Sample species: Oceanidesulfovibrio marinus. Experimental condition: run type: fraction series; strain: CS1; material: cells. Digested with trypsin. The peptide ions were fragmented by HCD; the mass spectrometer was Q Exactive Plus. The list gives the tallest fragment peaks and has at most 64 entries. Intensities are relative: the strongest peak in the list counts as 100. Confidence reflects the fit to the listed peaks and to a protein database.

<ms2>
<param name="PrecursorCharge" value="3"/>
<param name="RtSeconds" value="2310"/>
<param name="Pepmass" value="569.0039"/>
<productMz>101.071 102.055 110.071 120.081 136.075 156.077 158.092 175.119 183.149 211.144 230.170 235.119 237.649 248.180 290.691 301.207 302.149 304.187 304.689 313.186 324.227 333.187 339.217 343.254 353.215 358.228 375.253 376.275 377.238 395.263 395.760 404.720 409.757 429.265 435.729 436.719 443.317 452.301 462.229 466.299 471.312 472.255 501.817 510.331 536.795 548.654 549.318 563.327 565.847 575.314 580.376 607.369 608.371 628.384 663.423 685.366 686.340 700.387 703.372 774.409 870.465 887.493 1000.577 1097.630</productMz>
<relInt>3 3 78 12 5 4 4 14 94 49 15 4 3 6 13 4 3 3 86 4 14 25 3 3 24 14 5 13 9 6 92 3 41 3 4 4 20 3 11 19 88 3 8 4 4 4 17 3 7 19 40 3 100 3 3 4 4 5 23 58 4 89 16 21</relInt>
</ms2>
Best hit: [+229.1629]-AGLHPILAQLEGTR
Conf.: 0.99
Monoisotopic mass: 1703.9885 Da
Error: +0.8 ppm
Bonds covered: 12 of 13
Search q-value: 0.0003
Neutral mass: 1703.990 Da
Stretches of unproven order: G12-T13
Assigned peaks: 608.371: b_4, 183.149: internal PI-28, 887.493: y_8, 471.312: b_3, 304.689: b_4^2+, 110.071: immonium H, 774.409: y_7, 211.144: internal PI, 409.757: b_6^2+, 580.376: a_4, 333.187: y_3, 353.215: b_5^2+, 703.372: y_6, 1097.630: y_10, 443.317: a_3, 466.299: b_7^2+, 575.314: y_5, 549.318: y_10^2+, 1000.577: y_9, 230.170: whole tag, 175.119: y_1, 324.227: internal PIL, 358.228: b_2, 462.229: y_4, 501.817: b_8^2+, 565.847: b_9^2+, 395.263: internal PILA, 686.340: y_6-17, 158.092: y_1-17, 870.465: y_8-17, 301.207: b_1, 313.186: internal LAQ, 235.119: internal HP, 685.366: y_6-18, 101.071: immonium Q, 102.055: immonium E, 563.327: parent-17^3+